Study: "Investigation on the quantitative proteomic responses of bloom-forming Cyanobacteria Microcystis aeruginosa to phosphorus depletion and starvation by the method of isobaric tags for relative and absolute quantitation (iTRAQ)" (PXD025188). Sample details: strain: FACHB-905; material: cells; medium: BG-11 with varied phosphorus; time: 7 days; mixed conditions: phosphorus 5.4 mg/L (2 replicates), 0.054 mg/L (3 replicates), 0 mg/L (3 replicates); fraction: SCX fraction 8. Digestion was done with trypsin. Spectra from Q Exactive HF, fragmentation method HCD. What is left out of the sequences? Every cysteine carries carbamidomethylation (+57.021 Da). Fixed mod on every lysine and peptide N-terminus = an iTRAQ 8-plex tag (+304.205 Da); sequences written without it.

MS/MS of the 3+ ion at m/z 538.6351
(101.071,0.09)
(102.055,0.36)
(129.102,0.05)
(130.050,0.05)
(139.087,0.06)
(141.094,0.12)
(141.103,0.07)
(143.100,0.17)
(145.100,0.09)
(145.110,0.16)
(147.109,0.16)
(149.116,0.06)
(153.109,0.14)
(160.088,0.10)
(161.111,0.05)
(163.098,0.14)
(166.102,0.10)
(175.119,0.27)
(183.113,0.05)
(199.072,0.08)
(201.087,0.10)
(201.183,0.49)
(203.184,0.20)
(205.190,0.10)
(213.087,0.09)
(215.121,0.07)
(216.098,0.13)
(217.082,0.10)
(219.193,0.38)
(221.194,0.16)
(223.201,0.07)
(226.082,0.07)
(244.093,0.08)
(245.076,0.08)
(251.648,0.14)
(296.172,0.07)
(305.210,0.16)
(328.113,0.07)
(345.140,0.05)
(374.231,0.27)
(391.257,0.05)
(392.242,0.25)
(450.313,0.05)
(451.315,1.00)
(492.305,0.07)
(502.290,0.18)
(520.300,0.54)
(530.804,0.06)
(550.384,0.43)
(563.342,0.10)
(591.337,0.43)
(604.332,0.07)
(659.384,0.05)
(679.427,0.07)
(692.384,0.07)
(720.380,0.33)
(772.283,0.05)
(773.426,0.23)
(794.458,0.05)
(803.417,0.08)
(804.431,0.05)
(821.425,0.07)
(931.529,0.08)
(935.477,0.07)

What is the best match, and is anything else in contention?
SQAETNEVK (secure, 99%)

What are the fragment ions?
  101.071 imm(Q)
  102.055 imm(E)
  305.210 whole tag
  345.140 internal ETN
  392.242 b1
  451.315 y1
  492.305 a2
  502.290 b2-H2O
  520.300 b2
  550.384 y2
  563.342 a3
  591.337 b3
  679.427 y3
  692.384 a4
  720.380 b4
  803.417 b5-H2O
  821.425 b5
  935.477 b6

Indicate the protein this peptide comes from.
Ribulose bisphosphate carboxylase large chain (cbbL, B0JVL8), residues 224 to 232.

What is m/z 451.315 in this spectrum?
Ion: y1. m/z: 451.315. Corresponds to the last residue (K), charge 1+.

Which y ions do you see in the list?
y1, y2 and y3.